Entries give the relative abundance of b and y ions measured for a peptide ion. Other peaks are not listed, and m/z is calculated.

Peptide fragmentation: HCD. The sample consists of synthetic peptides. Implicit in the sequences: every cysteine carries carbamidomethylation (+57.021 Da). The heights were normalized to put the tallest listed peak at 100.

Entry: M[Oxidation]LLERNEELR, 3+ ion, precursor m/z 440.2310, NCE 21
(175.119, 1.00) <y1>; (261.127, 10.00) <b2>; (288.203, 8.00) <y2>; (374.211, 5.00) <b3>; (408.720, 6.00) <y6++>
(417.246, 4.00) <y3>; (451.724, 1.00) <b7++>; (473.241, 37.01) <y7++>; (516.245, 1.00) <b8++>; (529.783, 100.00) <y8++>
(546.288, 1.00) <y4>; (586.325, 25.00) <y9++>

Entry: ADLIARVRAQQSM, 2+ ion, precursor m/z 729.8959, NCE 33
(150.058, 3.00) <y1>; (187.071, 2.00) <b2>; (237.090, 5.00) <y2>; (300.155, 13.00) <b3>; (365.149, 2.00) <y3>
(413.239, 3.00) <b4>; (448.277, 3.00) <b8++>; (483.796, 2.00) <b9++>; (523.780, 1.00) <y9++>; (547.825, 3.00) <b10++>
(580.322, 2.00) <y10++>; (611.854, 3.00) <b11++>; (636.864, 100.00) <y11++>; (640.378, 2.00) <b6>; (655.370, 4.00) <b12++>
(694.377, 1.00) <y12++>; (720.346, 2.00) <y6>; (819.414, 4.00) <y7>

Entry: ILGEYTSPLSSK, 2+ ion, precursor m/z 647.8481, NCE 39
(147.113, 17.00) <y1>; (227.175, 29.00) <b2>; (234.145, 11.00) <y2>; (284.197, 13.00) <b3>; (321.177, 45.00) <y3>
(413.239, 2.00) <b4>; (434.261, 6.00) <y4>; (531.314, 100.00) <y5>; (618.346, 33.01) <y6>; (719.393, 22.00) <y7>
(882.457, 20.00) <y8>; (1011.499, 3.00) <y9>; (1068.521, 31.01) <y10>; (1181.605, 5.00) <y11>

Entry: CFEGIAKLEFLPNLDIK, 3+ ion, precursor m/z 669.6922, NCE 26
(147.113, 8.00) <y1>; (260.197, 21.00) <y2>; (308.106, 31.01) <b2>; (350.205, 21.00) <y6++>; (375.224, 2.00) <y3>
(437.149, 17.00) <b3>; (460.239, 3.00) <b8++>; (488.308, 2.00) <y4>; (494.170, 9.00) <b4>; (524.760, 10.00) <b9++>
(598.294, 14.00) <b10++>; (602.351, 2.00) <y5>; (607.254, 5.00) <b5>; (654.836, 8.00) <b11++>; (678.292, 9.00) <b6>
(699.404, 100.00) <y6>; (700.911, 15.00) <y12++>; (785.964, 48.00) <y14++>; (806.387, 2.00) <b7>; (812.488, 12.00) <y7>
(850.485, 81.98) <y15++>; (874.440, 18.01) <b15++>; (919.471, 3.00) <b8>; (924.019, 12.00) <y16++>; (959.556, 20.00) <y8>
(1048.513, 6.00) <b9>; (1088.599, 14.00) <y9>; (1195.582, 12.00) <b10>; (1201.683, 8.00) <y10>; (1308.666, 7.00) <b11>